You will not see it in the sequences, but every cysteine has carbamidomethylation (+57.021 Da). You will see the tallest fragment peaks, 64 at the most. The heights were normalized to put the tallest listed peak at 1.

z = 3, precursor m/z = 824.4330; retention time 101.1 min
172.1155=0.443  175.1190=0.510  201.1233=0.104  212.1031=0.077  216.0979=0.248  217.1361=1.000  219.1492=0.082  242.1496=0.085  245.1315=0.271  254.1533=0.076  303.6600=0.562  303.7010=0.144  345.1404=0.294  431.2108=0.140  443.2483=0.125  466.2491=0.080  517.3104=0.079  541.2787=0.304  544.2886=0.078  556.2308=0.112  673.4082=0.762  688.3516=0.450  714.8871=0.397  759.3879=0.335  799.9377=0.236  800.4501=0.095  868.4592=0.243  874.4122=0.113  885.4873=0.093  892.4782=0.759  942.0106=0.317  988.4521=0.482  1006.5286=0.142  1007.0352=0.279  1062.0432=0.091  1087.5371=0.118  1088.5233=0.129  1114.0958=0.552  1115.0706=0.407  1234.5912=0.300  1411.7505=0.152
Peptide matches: {"MISQEVGQGLPFWLPDGATIRR": "90%"}
Molecular formula: C111H175N31O31S
Calculated mass: 2470.2791 Da
Precursor mass error: -0.8 ppm
Matched intensity: 59%
Backbone bonds with an ion: 9 of 21
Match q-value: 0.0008
Precursor neutral mass: 2470.277 Da
Order not fixed by the main ion series: M1-I2, S3-Q4, G7-Q8, G9-L10, P11-L14, P15-D16, G17-R21
Explained peaks: 175.1190 y1+; 201.1233 internal IS; 216.0979 internal SQ; 217.1361 a2+; 245.1315 b2+; 345.1404 internal SQE; 443.2483 y8++; 544.2886 internal LPFW; 673.4082 y6+; 714.8871 y12++; 799.9377 y14++; 868.4592 y8-NH3+; 885.4873 y8+; 892.4782 y16++; 942.0106 y17++; 1006.5286 y18++; 1007.0352 y18++ 13C; 1062.0432 y19-NH3++; 1114.0958 y20++; 1411.7505 y12-NH3+

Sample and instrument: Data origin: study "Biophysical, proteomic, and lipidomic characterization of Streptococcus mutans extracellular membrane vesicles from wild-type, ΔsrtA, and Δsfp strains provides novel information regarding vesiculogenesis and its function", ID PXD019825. The analysed material came from Streptococcus mutans serotype C. Experimental condition: material: cytoplasmic membrane; medium: Terleckyj defined medium; genotype: wild type. Digestion was done with trypsin. The peptides were measured on Q Exactive HF.